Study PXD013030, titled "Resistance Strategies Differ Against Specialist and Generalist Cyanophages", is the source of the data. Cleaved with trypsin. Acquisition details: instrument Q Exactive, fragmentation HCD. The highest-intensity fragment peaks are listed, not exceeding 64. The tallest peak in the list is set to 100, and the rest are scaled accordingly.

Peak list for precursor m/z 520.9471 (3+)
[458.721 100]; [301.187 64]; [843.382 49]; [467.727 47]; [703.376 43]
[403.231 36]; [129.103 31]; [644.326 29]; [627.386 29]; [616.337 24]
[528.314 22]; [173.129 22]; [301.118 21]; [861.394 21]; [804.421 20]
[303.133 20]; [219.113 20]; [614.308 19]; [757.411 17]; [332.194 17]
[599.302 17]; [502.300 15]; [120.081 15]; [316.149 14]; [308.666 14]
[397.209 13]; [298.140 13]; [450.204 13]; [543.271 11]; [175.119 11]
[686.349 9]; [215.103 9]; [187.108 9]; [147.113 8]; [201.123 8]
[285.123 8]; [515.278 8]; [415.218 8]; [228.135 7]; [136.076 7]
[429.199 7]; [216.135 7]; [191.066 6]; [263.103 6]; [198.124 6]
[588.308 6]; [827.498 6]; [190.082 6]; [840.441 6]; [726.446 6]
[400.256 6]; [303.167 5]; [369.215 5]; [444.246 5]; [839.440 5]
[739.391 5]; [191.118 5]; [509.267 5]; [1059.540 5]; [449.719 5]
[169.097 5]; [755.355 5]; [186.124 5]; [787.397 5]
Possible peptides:
1. SKLDAELTSNVAGQK (secure, 99%)
Chemical formula: C65H113N19O25
Calculated monoisotopic mass: 1559.8155 Da
Error: +2.5 ppm
Share of listed intensity explained: 31%
Backbone bonds with an ion: 11 of 14
Neutral mass: 1559.819 Da
Order not fixed by the main ion series: S1-K2, L3-D4, G13-Q14
Labelled peaks: 147.113 -> y1 +K | 332.194 -> y3 +GQ | 403.231 -> y4 +A | 502.300 -> y5 +V | 616.337 -> y6 +N | 703.376 -> y7 +S | 804.421 -> y8 +T | 216.135 -> b2 +SK | 444.246 -> b4 +LD | 515.278 -> b5 +A | 644.326 -> b6 +E | 757.411 -> b7 +L | 1059.540 -> b10 +TSN | 129.103 -> y1-H2O | 686.349 -> y7-NH3 | 787.397 -> y8-NH3 | 198.124 -> b2-H2O | 840.441 -> b8-H2O | 228.135 -> int(VAG) | 415.218 -> int(AELT) | 429.199 -> int(LDAE)